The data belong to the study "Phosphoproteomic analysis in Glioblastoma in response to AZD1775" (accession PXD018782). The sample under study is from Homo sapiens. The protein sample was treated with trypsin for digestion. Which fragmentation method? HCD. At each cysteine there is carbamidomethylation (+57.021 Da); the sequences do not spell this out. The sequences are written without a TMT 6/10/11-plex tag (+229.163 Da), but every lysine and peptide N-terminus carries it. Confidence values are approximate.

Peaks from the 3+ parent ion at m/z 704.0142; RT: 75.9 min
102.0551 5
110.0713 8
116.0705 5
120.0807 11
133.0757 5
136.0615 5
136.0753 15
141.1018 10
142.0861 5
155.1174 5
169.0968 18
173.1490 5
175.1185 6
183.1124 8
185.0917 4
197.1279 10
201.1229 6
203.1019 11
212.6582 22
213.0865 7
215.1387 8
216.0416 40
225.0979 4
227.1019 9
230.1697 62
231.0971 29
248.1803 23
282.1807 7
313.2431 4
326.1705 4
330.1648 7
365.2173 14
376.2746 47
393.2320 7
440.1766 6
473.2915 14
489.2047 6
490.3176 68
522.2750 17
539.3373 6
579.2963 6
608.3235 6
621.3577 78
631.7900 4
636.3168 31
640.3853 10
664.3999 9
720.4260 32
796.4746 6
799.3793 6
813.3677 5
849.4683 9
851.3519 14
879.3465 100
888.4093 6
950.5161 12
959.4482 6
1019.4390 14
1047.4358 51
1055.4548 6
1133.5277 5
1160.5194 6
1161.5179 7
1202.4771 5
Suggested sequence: YEGGY(ph)PALTEVMNK [99%]
Calculated monoisotopic mass: 2109.0259 Da | Precursor error: -2.4 ppm | Share of listed intensity explained: 76% | Cleavages seen: 12 of 13 | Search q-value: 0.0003 | Protein match: Protein NipSnap homolog 2 (NIPSNAP2, O75323) | Protein positions: 130-143 | Species: Homo sapiens | Order taken from the database: P6-A7
Assignments: b5 at 879.3465, y3 at 621.3577, y2 at 490.3176, tag ion at 230.1697, b7 at 1047.4358, y1 at 376.2746, imm(Y(ph)) at 216.0416, y4 at 720.4260, b4 at 636.3168, int TE at 231.0971, int PA at 169.0968, b2 at 522.2750, imm(Y) at 136.0753, a7 at 1019.4390, y2-NH3 at 473.2915, a5 at 851.3519, y6 at 950.5161, int TE-CO at 203.1019, int LT-H2O at 197.1279, int PA-CO at 141.1018, y5 at 849.4683, int LT at 215.1387, b1 at 393.2320, int TEV at 330.1648, b8 13C at 1161.5179, int TE-H2O at 213.0865, int PAL at 282.1807, b3 at 579.2963, b8 at 1160.5194, a4 at 608.3235, imm(E) at 102.0551